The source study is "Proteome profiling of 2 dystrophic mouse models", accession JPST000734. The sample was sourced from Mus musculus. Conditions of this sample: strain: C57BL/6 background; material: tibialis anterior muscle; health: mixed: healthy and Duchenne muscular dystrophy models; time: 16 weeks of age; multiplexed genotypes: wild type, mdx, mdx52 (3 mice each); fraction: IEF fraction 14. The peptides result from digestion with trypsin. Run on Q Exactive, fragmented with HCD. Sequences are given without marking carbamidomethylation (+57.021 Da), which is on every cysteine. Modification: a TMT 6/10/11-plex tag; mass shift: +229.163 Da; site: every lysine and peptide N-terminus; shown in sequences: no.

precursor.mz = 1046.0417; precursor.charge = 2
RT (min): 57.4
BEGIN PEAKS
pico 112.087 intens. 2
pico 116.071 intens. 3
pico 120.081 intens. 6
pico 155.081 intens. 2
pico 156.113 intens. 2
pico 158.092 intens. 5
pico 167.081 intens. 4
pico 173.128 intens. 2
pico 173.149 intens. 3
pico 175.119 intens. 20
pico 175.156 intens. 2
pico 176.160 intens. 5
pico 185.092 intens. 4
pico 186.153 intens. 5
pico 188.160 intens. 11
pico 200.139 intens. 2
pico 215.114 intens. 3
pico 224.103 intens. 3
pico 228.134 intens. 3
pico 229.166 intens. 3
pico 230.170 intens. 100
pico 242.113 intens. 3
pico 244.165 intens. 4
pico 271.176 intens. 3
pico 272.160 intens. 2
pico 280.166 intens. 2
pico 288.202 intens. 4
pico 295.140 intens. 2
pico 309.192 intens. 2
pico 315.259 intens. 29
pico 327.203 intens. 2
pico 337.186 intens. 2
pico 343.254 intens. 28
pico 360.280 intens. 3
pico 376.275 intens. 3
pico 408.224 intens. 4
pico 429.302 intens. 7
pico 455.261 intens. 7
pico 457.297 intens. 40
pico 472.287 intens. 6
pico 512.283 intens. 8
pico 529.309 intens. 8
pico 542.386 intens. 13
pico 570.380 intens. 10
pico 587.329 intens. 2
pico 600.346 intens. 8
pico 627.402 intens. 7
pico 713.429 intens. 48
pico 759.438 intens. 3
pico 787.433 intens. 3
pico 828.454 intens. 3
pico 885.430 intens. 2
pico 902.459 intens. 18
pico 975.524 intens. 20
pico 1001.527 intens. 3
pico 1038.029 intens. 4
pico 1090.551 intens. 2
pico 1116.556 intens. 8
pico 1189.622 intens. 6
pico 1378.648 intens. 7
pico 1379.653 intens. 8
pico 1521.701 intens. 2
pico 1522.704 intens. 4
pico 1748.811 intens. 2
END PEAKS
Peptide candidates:
1. INLGCDVDFDIAGPSIR - 99%
Modifications: only the fixed ones; Molecular formula: C88[13C]4H148N23[15N]O29S; Monoisotopic mass: 2090.0669 Da; Explained intensity: 87%; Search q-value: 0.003; Species: Mus musculus; Peptide ends: one end was not made by the enzyme; Residues whose order the peaks leave open: P14-S15
Interpreted peaks: R-NH3 immonium at 112.09 | F immonium at 120.08 | int GP at 155.08 | y(1)-NH3 at 158.09 | int PS-H2O at 167.08 | y(1) at 175.12 | int PS at 185.09 | int NL-CO at 200.14 | int GPS-H2O at 224.10 | int NL at 228.13 | tag ion at 230.17 | int GPS at 242.11 | y(2)-NH3 at 271.18 | y(2) at 288.20 | a(1) at 315.26 | b(1) at 343.25 | a(2) at 429.30 | y(4)-NH3 at 455.26 | b(2) at 457.30 | y(4) at 472.29 | y(5)-NH3 at 512.28 | y(5) at 529.31 | a(3) at 542.39 | b(3) at 570.38 | y(6) at 600.35 | b(4) at 627.40 | y(7) at 713.43 | a(5) at 759.44 | b(5) at 787.43 | y(8) at 828.45 | b(6)-NH3 at 885.43 | b(6) at 902.46 | y(9) at 975.52 | b(7) at 1001.53 | y(10) at 1090.55 | b(8) at 1116.56 | y(11) at 1189.62 | b(10) at 1378.65 | b(10) isotope at 1379.65 | y(14) at 1521.70 | y(14) isotope at 1522.70 | y(16) at 1748.81